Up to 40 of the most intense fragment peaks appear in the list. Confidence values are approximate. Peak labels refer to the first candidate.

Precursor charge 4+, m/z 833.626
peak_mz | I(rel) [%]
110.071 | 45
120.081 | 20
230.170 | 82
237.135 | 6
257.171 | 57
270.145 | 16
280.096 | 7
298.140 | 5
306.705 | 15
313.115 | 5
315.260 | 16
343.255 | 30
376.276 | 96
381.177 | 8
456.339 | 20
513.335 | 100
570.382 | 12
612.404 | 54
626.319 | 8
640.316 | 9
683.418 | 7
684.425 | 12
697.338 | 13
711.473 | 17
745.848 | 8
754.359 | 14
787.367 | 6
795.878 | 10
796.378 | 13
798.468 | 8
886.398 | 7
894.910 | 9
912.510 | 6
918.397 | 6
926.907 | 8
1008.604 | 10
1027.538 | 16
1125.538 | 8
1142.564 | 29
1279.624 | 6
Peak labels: 513.34 (y2), 376.28 (y1), 230.17 (intact tag), 257.17 (y2++), 612.40 (y3), 110.07 (Imm-H), 343.26 (b1), 1142.56 (b8), 120.08 (Imm-F), 456.34 (b2), 711.47 (y4), 1027.54 (b7), 315.26 (a1), 306.71 (y3++), 754.36 (b11++), 697.34 (b10++), 796.38 (b12-H3PO4++ M+1), 570.38 (b3), 684.43 (b4), 795.88 (b12-H3PO4++), 1008.60 (y7-H3PO4), 640.32 (b9++), 926.91 (b14-H3PO4++), 745.85 (b11-NH3++), 1125.54 (b8-NH3), 798.47 (b5), 1279.62 (b9), 237.14 (internal VH), 912.51 (b6)
Candidates, best first:
1. (tmt)-IINNNNDDHNNT(ph)M(ox)DFQDS(ph)LVVHK(tmt) 0.99
PTMs: a TMT 6/10/11-plex tag on the N-terminus, phosphorylation on T12, oxidation on M13, phosphorylation on S18 and a TMT 6/10/11-plex tag on K23
Calculated mass: 3330.4783 Da
Bond coverage: 15 of 22
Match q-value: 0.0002
Protein: Patatin-like phospholipase, putative (PF3D7_0924000, Q8I2R7)
Position in protein: 951-973
Residues whose order the peaks leave open: T12-L19

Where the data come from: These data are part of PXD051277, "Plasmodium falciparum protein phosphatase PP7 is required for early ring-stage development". Taxon: Plasmodium falciparum 3D7. The study examines the role of the calcium-dependent phosphatase PP7 in asexual blood-stage Plasmodium falciparum using a rapamycin-inducible DiCre gene disruption line. Schizonts from vehicle (DMSO) and rapamycin-treated PP7-HA:loxP parasites (five replicates each) were pooled into one TMT10plex set for phosphoproteomics, so each run mixes both conditions. Sample conditions: strain: 3D7 DiCre PP7-HA:loxP; material: schizonts (saponin-lysed parasite pellet); medium: RPMI 1640 with Albumax II in human erythrocytes; extract: SMOAC phosphopeptide enrichment, basic reversed-phase fractionation; tmt channels: vehicle (DMSO) vs rapamycin-induced PP7 disruption, 5 each; fraction: fraction 4. The digestion used trypsin. Setup: Orbitrap Eclipse, HCD.